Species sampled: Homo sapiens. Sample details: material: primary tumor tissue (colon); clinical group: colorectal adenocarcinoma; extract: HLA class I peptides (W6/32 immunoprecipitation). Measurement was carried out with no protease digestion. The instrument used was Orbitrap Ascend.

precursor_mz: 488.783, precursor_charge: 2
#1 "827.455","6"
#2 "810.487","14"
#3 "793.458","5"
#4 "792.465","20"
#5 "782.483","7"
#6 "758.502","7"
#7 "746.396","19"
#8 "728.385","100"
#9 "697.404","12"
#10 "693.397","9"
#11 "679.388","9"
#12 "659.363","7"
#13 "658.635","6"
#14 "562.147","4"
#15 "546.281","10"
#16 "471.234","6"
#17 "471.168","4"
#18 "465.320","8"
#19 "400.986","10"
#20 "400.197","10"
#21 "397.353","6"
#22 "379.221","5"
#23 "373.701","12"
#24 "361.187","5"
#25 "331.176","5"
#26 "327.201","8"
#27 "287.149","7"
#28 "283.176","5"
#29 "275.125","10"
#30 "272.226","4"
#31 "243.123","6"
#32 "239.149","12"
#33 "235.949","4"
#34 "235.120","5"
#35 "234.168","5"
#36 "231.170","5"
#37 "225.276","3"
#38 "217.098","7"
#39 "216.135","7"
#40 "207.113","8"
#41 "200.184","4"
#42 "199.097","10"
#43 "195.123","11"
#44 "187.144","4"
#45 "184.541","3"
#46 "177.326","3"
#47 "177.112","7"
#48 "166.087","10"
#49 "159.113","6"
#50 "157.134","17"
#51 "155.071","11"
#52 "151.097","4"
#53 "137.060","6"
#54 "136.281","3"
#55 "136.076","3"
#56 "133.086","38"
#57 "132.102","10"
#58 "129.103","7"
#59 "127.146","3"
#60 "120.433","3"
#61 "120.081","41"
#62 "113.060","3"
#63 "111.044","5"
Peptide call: HHTGLLSVL (prob. 0.99)
Molecular formula: C44H73N13O12; Monoisotopic mass: 975.5502 Da; Bonds covered: 5 of 8; Protein match: SLAM family member 5 (CD84, Q9UIB8); Neutral mass: 975.551 Da; Order not fixed by the main ion series: T3-L5
What each peak is:
* 132.102 = y1
* 231.170 = y2
* 275.125 = b2
* 373.701 = b7²⁺
* 546.281 = b5
* 659.363 = b6
* 728.385 = b7-H2O
* 746.396 = b7
* 827.455 = b8-H2O